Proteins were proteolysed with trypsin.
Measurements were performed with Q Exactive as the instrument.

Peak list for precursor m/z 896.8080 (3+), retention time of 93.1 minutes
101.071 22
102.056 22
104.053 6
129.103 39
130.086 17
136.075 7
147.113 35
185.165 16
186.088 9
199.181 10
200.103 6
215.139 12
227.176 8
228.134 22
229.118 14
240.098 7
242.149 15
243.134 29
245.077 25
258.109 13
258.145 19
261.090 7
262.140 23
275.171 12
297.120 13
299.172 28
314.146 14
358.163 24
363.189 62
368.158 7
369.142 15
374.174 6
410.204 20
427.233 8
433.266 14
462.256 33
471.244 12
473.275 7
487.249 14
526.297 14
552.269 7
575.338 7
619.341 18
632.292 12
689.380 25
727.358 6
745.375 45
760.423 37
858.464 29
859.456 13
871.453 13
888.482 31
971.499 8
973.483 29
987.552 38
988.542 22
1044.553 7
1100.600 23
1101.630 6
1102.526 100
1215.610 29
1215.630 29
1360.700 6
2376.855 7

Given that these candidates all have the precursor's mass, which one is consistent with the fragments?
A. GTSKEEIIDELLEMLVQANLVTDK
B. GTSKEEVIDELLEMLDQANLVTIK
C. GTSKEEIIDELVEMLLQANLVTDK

A

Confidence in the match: near certain
Fragment matches: 147.113 is y1; 262.140 is y2; 363.189 is y3; 462.256 is y4; 575.338 is y5; 689.380 is y6; 760.423 is y7; 888.482 is y8; 987.552 is y9; 1360.700 is y12; 632.292 is b6; 745.375 is b7; 858.464 is b8; 973.483 is b9; 487.249 is b9++; 1102.526 is b10; 1215.610 is b11; 129.103 is y1-H2O; 130.086 is y1-NH3; 871.453 is y8-NH3; 727.358 is b7-H2O; 186.088 is int AN; 199.181 is int II-CO; 200.103 is int QA; 215.139 is int EI-CO; 227.176 is int II; 228.134 is int VQ; 229.118 is int ID; 243.134 is int EI; 245.077 is int DE; 258.145 is int KE; 261.090 is int EM; 299.172 is int VQA; 314.146 is int QAN; 358.163 is int IDE; 374.174 is int LEM; 427.233 is int QANL; 471.244 is int EIID; 101.071 is immonium Q; 102.056 is immonium E; 104.053 is immonium M